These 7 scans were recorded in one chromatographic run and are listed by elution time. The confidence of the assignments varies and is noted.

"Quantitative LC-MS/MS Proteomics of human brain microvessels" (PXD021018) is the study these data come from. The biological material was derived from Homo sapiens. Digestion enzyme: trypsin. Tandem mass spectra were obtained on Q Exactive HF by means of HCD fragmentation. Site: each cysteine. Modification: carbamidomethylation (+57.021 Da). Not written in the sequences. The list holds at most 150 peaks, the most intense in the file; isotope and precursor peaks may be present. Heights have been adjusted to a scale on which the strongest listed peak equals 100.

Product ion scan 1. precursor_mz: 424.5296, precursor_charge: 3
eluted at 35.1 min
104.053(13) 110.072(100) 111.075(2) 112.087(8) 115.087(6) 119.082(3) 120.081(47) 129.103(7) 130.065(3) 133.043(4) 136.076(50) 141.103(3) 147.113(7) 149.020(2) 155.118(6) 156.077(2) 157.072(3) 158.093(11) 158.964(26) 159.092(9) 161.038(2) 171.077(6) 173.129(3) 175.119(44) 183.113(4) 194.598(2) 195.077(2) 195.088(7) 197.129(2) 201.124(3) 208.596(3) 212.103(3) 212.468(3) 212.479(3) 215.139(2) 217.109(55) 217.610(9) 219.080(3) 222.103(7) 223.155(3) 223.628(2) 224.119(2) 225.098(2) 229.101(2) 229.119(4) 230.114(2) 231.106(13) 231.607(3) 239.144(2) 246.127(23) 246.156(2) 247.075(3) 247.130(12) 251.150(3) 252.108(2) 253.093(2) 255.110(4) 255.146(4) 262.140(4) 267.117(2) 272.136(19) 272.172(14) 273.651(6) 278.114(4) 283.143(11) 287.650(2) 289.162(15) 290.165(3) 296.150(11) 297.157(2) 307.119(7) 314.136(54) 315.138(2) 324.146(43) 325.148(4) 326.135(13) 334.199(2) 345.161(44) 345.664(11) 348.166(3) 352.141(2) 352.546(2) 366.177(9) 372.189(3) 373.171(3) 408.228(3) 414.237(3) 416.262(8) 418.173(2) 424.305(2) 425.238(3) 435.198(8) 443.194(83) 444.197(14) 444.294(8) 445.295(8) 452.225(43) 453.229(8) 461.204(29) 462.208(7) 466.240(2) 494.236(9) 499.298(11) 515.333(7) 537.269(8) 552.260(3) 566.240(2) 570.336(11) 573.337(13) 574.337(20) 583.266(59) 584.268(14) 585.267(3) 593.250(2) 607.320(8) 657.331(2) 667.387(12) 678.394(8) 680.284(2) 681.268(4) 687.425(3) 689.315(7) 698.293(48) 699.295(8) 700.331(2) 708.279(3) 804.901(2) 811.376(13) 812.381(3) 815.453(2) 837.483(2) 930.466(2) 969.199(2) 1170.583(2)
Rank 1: HWHLDMYNR, 0.99
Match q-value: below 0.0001
Peak assignments: 175.119 (y1), 289.162 (y2), 452.225 (y3), 583.266 (y4), 698.293 (y5), 811.376 (y6), 324.146 (b2), 461.204 (b3), 231.106 (b3 2+), 287.650 (b4 2+), 689.315 (b5), 345.161 (b5 2+), 158.093 (y1-NH3), 272.136 (y2-NH3), 435.198 (y3-NH3), 566.240 (y4-NH3), 680.284 (y5-H2O), 681.268 (y5-NH3), 443.194 (b3-H2O), 222.103 (b3-H2O 2+), 296.150 (a2), 201.124 (internal-LD-CO), 219.080 (internal-DM-CO), 223.155 (internal-HL-CO), 229.119 (internal-LD), 247.075 (internal-DM), 251.150 (internal-HL), 278.114 (internal-YN), 366.177 (internal-HLD), 552.260 (internal-WHLD), 104.053 (Imm-M), 110.072 (Imm-H), 112.087 (Imm-R-NH3), 136.076 (Imm-Y), 159.092 (Imm-W), 111.075 (Imm-H M+1), 231.607 (b3 2+ M+1), 290.165 (y2 M+1), 297.157 (a2 M+1), 325.148 (b2 M+1), 345.664 (b5 2+ M+1), 444.197 (b3-H2O M+1), 453.229 (y3 M+1), 462.208 (b3 M+1), 584.268 (y4 M+1), 585.267 (y4 M+2), 699.295 (y5 M+1), 812.381 (y6 M+1)

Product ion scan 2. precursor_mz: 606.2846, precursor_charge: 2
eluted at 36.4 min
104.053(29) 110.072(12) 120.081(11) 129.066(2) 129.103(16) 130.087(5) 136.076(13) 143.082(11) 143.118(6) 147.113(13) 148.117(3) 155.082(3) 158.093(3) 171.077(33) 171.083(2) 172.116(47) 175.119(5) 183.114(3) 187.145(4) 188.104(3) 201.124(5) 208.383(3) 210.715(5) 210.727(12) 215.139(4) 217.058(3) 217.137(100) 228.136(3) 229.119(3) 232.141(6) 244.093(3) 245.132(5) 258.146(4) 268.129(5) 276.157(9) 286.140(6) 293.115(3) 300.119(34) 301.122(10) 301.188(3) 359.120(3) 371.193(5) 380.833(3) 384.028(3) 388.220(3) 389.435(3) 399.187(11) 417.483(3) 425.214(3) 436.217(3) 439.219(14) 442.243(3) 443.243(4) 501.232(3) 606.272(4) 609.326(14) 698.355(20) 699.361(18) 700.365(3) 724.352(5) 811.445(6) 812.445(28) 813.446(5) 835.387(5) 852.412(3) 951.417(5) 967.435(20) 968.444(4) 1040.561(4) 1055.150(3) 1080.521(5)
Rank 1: MIDQDGLYEK, 0.99
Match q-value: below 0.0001
Peak assignments: 147.113 (y1), 276.157 (y2), 439.219 (y3), 609.326 (y5), 724.352 (y6), 852.412 (y7), 967.435 (y8), 1080.521 (y9), 245.132 (b2), 129.103 (y1-H2O), 130.087 (y1-NH3), 258.146 (y2-H2O), 835.387 (y7-NH3), 217.137 (a2), 286.140 (internal-DGL), 359.120 (internal-DQD), 104.053 (Imm-M), 136.076 (Imm-Y), 148.117 (y1 M+1), 968.444 (y8 M+1)

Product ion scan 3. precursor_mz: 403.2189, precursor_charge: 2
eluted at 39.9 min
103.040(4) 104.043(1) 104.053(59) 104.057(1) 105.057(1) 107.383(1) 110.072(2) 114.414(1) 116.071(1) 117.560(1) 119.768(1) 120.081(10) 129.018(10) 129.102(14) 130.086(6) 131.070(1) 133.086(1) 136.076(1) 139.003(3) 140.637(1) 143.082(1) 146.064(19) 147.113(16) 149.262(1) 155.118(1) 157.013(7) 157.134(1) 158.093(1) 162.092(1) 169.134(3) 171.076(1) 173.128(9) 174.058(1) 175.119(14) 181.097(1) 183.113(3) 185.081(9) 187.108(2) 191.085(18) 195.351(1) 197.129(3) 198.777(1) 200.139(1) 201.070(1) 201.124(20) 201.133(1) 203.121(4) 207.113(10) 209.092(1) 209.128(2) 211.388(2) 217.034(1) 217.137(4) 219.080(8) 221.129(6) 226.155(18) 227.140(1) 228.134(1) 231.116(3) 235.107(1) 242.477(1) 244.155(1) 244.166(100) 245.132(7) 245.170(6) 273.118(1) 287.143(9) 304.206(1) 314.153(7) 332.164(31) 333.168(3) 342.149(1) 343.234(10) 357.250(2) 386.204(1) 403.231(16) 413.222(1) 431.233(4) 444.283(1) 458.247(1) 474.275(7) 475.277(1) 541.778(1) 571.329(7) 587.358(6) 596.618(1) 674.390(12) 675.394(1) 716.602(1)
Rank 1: MSIMVPK, 0.99
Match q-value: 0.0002
Peak assignments: 147.113 (y1), 244.166 (y2), 343.234 (y3), 474.275 (y4), 587.358 (y5), 674.390 (y6), 219.080 (b2), 332.164 (b3), 129.102 (y1-H2O), 130.086 (y1-NH3), 226.155 (y2-H2O), 227.140 (y2-NH3), 201.070 (b2-H2O), 314.153 (b3-H2O), 191.085 (a2), 169.134 (internal-VP-CO), 173.128 (internal-SI-CO), 183.113 (internal-SI-H2O), 197.129 (internal-VP), 201.124 (internal-SI), 203.121 (internal-MV-CO), 217.137 (internal-IM-CO), 231.116 (internal-MV), 245.132 (internal-IM), 431.233 (internal-SIMV), 104.053 (Imm-M), 105.057 (Imm-M M+1), 245.170 (y2 M+1), 333.168 (b3 M+1), 475.277 (y4 M+1), 675.394 (y6 M+1)

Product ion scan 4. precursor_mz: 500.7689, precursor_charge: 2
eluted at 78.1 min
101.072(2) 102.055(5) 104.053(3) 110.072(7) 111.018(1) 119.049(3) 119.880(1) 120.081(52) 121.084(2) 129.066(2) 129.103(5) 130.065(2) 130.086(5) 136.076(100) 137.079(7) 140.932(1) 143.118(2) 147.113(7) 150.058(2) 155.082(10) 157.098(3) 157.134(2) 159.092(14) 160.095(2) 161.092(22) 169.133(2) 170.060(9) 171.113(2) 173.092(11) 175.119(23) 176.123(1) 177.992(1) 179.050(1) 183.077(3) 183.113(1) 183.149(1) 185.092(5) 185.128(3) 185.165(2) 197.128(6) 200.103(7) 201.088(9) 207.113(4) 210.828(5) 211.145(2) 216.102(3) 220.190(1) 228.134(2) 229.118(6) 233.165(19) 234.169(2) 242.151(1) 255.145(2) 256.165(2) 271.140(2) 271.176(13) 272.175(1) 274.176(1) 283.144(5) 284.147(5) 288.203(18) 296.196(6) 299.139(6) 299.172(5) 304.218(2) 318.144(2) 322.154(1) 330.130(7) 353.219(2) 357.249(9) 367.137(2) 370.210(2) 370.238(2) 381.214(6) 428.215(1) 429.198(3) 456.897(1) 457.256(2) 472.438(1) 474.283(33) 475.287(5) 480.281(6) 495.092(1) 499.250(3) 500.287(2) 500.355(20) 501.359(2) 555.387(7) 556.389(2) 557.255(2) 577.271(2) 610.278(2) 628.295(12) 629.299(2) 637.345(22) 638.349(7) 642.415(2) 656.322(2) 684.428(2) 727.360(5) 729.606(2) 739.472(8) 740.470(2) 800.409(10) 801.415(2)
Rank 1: AGAVAEEVLAA, 0.90
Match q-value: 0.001
Peak assignments: 161.092 (y2), 274.176 (y3), 129.066 (b2), 200.103 (b3), 299.172 (b4), 370.210 (b5), 628.295 (b7), 727.360 (b8), 256.165 (y3-H2O), 610.278 (b7-H2O), 101.072 (a2), 271.176 (a4), 102.055 (Imm-E), 629.299 (b7 M+1)

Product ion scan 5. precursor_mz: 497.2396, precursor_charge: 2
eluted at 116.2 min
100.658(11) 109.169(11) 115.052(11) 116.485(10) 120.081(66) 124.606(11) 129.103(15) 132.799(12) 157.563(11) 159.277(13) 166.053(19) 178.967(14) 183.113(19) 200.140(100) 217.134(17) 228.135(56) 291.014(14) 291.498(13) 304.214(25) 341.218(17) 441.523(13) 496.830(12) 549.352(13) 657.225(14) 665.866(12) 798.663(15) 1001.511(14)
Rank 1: NLIPFDQM[Oxidation], 0.35
Peak assignments: 166.053 (y1), 228.135 (b2), 341.218 (b3), 200.140 (a2), 120.081 (Imm-F)

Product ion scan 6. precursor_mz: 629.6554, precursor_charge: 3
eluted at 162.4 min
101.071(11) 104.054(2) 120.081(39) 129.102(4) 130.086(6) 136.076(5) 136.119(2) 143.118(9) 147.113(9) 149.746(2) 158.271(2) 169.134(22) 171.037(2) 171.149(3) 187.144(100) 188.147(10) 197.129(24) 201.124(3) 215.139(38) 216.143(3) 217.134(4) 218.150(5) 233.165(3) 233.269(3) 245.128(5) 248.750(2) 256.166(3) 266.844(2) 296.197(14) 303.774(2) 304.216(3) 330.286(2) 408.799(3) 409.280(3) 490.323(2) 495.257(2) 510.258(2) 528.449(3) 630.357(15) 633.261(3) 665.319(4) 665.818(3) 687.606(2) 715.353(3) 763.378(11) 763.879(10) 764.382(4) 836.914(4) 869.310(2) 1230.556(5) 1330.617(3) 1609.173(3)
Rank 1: TLFPVVLEQLDDYNAK, carrying a sodium ion in place of a proton (+21.982 Da) at an undetermined site, 0.40
Peak assignments: 147.113 (y1), 218.150 (y2), 495.257 (y4), 1230.556 (y10), 665.319 (y11 2+), 763.378 (y13 2+), 836.914 (y14 2+), 215.139 (b2), 129.102 (y1-H2O), 130.086 (y1-NH3), 201.124 (y2-NH3), 197.129 (b2-H2O), 187.144 (a2), 217.134 (internal-FP-CO), 245.128 (internal-FP), 296.197 (internal-PVV), 409.280 (internal-PVVL), 101.071 (Imm-Q), 120.081 (Imm-F), 136.076 (Imm-Y), 188.147 (a2 M+1), 216.143 (b2 M+1), 665.818 (y11 2+ M+1), 763.879 (y13 2+ M+1), 764.382 (y13 2+ M+2)

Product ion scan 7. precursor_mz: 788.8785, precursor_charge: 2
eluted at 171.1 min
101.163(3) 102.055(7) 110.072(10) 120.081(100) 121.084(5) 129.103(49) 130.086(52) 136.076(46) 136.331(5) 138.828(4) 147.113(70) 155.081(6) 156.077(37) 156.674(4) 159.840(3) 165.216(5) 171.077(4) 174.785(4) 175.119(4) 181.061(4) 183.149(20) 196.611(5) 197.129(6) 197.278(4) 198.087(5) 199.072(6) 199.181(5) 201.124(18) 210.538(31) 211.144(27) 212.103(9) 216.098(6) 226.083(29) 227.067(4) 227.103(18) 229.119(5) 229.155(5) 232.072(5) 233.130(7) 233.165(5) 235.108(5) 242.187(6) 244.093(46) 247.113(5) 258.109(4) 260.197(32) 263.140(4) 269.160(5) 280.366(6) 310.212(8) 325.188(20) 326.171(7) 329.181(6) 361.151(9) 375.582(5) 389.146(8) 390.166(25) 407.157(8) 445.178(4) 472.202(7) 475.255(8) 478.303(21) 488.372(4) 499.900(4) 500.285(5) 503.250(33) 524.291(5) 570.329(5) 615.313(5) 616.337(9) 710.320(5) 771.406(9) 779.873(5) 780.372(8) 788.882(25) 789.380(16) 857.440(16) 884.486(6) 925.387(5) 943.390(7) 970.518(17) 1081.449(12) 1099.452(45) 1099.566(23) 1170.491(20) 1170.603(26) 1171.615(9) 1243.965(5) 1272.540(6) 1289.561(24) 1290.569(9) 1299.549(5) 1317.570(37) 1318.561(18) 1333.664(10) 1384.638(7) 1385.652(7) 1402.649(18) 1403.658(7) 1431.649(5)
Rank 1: ENYAELLEDAFLK plus a sodium ion in place of a proton (+21.982 Da), site not determined, 0.90
Peak assignments: 147.113 (y1), 260.197 (y2), 478.303 (y4), 615.313 (y5), 857.440 (y7), 970.518 (y8), 1099.566 (y9), 1170.603 (y10), 1333.664 (y11), 244.093 (b2), 407.157 (b3), 1099.452 (b9), 1170.491 (b10), 1317.570 (b11), 129.103 (y1-H2O), 130.086 (y1-NH3), 242.187 (y2-H2O), 226.083 (b2-H2O), 227.067 (b2-NH3), 389.146 (b3-H2O), 1081.449 (b9-H2O), 1299.549 (b11-H2O), 102.055 (a1), 216.098 (a2), 1289.561 (a11), 779.873 (prec-H2O 2+), 780.372 (prec-NH3 2+), 788.882 (prec 2+), 235.108 (internal-YA), 120.081 (Imm-F), 136.076 (Imm-Y), 121.084 (Imm-F M+1), 789.380 (prec 2+ M+1), 1171.615 (y10 M+1), 1290.569 (a11 M+1)